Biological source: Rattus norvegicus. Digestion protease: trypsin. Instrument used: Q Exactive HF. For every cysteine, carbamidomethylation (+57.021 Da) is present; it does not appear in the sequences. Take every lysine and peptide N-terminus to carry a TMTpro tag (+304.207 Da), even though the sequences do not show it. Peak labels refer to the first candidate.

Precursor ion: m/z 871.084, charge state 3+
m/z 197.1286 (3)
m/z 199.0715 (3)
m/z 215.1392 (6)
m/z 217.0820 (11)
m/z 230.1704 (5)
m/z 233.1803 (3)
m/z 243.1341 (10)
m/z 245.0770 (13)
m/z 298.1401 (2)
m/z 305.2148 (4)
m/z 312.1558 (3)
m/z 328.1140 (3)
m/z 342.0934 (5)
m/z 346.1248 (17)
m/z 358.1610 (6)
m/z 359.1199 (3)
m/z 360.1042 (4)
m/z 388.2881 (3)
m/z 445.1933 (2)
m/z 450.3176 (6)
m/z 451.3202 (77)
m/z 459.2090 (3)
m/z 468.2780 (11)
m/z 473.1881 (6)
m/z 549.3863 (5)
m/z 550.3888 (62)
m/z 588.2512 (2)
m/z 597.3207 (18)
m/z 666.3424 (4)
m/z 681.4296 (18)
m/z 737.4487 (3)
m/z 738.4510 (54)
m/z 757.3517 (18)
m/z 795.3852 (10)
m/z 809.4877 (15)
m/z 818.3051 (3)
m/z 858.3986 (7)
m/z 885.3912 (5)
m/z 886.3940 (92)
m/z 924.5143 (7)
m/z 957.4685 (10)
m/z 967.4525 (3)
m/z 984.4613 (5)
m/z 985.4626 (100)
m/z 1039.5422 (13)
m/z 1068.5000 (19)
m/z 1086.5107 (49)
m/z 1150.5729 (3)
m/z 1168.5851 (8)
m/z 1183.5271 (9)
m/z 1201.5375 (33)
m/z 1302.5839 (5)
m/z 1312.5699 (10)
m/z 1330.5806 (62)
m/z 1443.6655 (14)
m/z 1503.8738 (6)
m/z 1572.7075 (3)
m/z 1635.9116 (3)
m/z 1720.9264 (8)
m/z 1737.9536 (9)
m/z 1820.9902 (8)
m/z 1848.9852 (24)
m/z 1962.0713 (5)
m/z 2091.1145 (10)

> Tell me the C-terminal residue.
The residue is lysine (K).

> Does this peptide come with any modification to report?
Yes, it has deamidation on N7.

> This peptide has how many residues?
17 residues in total.

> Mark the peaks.
- 199.0715: int TN[+0.9840]-H2O
- 215.1392: int EL-CO
- 217.0820: int TN[+0.9840]
- 243.1341: int EL
- 245.0770: int N[+0.9840]E
- 305.2148: intact tag
- 328.1140: int TN[+0.9840]E-H2O
- 342.0934: int EDD-H2O
- 346.1248: int TN[+0.9840]E
- 358.1610: int N[+0.9840]EL
- 359.1199: int DDAG
- 360.1042: int EDD
- 445.1933: int EVTN[+0.9840]
- 451.3202: y1
- 459.2090: int TN[+0.9840]EL
- 468.2780: b1
- 473.1881: int LEDD
- 550.3888: y2
- 597.3207: b2
- 681.4296: y3
- 738.4510: y4
- 757.3517: b3
- 809.4877: y5
- 858.3986: a4
- 886.3940: b4
- 924.5143: y6
- 957.4685: a5
- 967.4525: b5-H2O
- 985.4626: b5
- 1039.5422: y7
- 1068.5000: b6-H2O
- 1086.5107: b6
- 1150.5729: y8-H2O
- 1168.5851: y8
- 1183.5271: b7-H2O
- 1201.5375: b7
- 1302.5839: a8
- 1312.5699: b8-H2O
- 1330.5806: b8
- 1443.6655: b9
- 1572.7075: b10

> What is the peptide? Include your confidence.
YECEVTN[+0.9840]ELEDDAGMVK - 99%

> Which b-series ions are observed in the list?
b1, b2, b3, b4, b5, b6, b7, b8, b9 and b10.

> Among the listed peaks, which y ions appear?
y1, y2, y3, y4, y5, y6, y7 and y8.

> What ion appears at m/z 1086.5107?
The signal at m/z 1086.5107 corresponds to b6, namely the first 6 residues (YECEVT), charge 1+.

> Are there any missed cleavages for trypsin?
No missed cleavages.